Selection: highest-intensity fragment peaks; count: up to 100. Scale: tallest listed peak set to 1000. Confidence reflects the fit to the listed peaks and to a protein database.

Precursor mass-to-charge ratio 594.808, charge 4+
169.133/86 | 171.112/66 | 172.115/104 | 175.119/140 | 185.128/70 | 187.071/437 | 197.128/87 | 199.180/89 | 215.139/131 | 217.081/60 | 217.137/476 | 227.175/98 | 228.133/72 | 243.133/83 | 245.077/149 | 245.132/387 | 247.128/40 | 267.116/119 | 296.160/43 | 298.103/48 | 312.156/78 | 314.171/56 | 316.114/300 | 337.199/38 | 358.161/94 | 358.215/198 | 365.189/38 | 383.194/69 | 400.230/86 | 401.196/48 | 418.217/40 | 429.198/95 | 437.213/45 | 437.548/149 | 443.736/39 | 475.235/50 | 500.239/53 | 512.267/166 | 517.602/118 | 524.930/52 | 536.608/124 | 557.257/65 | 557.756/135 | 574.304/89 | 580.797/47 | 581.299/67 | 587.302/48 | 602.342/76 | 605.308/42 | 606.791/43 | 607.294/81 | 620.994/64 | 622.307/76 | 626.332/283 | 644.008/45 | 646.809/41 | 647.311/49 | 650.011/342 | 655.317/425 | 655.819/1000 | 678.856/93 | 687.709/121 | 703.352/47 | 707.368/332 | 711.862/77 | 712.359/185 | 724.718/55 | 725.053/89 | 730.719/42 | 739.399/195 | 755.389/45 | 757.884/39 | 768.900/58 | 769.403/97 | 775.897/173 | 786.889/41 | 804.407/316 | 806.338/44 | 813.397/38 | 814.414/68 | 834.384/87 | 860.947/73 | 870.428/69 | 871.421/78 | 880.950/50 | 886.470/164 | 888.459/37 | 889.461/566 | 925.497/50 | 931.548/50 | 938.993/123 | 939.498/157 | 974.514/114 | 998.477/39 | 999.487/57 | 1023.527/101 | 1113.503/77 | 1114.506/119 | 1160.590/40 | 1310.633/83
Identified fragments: y1 (175.119); y4 (602.342); y5 (739.399); y6 (886.470); y6²⁺ (443.736); y6³⁺ (296.160); y7 (1023.527); y7²⁺ (512.267); y8 (1160.590); y8²⁺ (580.797); y10²⁺ (678.856); y11²⁺ (707.368); y12²⁺ (775.897); y12³⁺ (517.602); y13²⁺ (804.407); y13³⁺ (536.608); y14²⁺ (860.947); y14³⁺ (574.304); y15²⁺ (889.461); y16²⁺ (938.993); y16³⁺ (626.332); y17²⁺ (974.514); y17³⁺ (650.011); y18³⁺ (687.709); y19³⁺ (730.719); b2 (187.071); b3 (316.114); b4 (429.198); b5 (500.239); b8 (769.403); y15-NH3²⁺ (880.950); b3-H2O (298.103); b6-H2O (581.299); internal-PV-CO (169.133); internal-AV (171.112); internal-LA (185.128); internal-PV (197.128); internal-EL-CO (215.139); internal-DE-CO (217.081); internal-AVG (228.133); internal-EL (243.133); internal-DE (245.077); internal-ELA (314.171); internal-DEL (358.161); y16²⁺ M+1 (939.498)
Best hit: ADELAVGLGHGPVHHFHQLWR
Chance of being right: 99%
Modifications: none
Theoretical neutral mass: 2375.2036 Da
Bonds covered: 16 of 20
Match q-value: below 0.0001
Protein: hydroxymethylpyrimidine kinase (Pden_0042, A1AY15)
Protein's organism: Paracoccus denitrificans
Neutral mass: 2375.203 Da
Residues whose order the peaks leave open: A1-D2, P12-V13, Q18-W20
Further peaks fit a co-eluting peptide: MIILPVDQGFEHGPAR (3+, m/z 593.98): b2 (245.132); b3 (358.215); y4 (400.230); y7 (813.397); y9 (998.477); y10 (1113.503)

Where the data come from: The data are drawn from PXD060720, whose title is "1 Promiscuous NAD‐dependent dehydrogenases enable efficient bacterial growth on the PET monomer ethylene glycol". The sample comes from Paracoccus denitrificans SD1. Recorded for this sample: material: cells. Proteolysis was carried out with trypsin. These are HCD spectra acquired on Orbitrap Exploris 480.